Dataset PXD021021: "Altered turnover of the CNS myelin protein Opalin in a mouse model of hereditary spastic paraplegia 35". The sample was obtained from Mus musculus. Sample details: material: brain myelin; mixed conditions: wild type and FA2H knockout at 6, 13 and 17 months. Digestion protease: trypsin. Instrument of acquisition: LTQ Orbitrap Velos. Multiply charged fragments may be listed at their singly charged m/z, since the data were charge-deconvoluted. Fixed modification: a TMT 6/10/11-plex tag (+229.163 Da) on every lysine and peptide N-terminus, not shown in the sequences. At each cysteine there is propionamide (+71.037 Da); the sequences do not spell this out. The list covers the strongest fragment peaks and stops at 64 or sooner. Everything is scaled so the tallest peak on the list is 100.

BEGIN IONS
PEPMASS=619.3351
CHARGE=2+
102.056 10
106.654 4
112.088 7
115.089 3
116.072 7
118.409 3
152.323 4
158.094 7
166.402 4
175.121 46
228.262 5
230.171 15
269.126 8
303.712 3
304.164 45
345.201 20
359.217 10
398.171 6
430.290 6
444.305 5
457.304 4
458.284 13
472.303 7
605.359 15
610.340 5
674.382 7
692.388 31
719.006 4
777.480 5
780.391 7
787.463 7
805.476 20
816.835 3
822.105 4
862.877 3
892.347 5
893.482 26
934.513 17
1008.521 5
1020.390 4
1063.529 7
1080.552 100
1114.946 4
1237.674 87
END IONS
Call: DIFSLEER
Probability correct: 99%
Alternatives: none
Molecular formula: C52[13C]4H89N12[15N]O18
Monoisotopic mass: 1236.6553 Da
Mass error: +0.3 ppm
Intensity explained: 65%
Cleavages seen: 7 of 7
Species: Mus musculus
Observed mass: 1236.656 Da
Ion assignments: 102.06 = immonium E; 112.09 = immonium R-NH3; 158.09 = y1-NH3; 175.12 = y1; 230.17 = cleaved tag; 304.16 = y2; 345.20 = b1; 430.29 = a2; 458.28 = b2; 605.36 = b3; 610.34 = precursor-H2O++; 674.38 = b4-H2O; 692.39 = b4; 777.48 = a5; 780.39 = y6; 787.46 = b5-H2O; 805.48 = b5; 893.48 = y7; 934.51 = b6; 1237.67 = precursor